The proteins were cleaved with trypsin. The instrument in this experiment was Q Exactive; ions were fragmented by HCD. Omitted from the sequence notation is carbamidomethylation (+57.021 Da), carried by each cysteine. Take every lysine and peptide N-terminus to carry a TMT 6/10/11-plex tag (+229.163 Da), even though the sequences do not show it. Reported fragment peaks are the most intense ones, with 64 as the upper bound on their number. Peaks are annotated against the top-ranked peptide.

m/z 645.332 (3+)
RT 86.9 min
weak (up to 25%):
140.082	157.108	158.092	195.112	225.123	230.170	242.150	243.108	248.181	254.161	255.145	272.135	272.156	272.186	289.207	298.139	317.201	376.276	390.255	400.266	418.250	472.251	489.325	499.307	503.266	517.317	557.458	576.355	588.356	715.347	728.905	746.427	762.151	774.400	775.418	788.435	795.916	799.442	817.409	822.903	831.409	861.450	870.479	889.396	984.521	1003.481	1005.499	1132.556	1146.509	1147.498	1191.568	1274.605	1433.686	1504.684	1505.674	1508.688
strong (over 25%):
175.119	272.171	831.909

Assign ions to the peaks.
ion	m/z
y1 +R	175.119
y2 +P	272.171
y4++ +RD	272.156
b1 +S	317.201
b2 +T	418.250
b3 +V	517.317
b4 +A	588.356
b7 +GES	861.450
b9 +GS	1005.499
b11 +AD	1191.568
b14++ +TVR	774.400
b15++ +D	831.909
y1-H2O	157.108
y1-NH3	158.092
y2-H2O	254.161
y2-NH3	255.145
b3-H2O	499.307
b12-H2O	1274.605
b15-H2O++	822.903
a1	289.207
a2	390.255
a3	489.325
RD internal	272.135
DTVR internal	472.251
cleaved tag	230.170

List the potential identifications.
STVAGESGSADTVRDPR - 0.99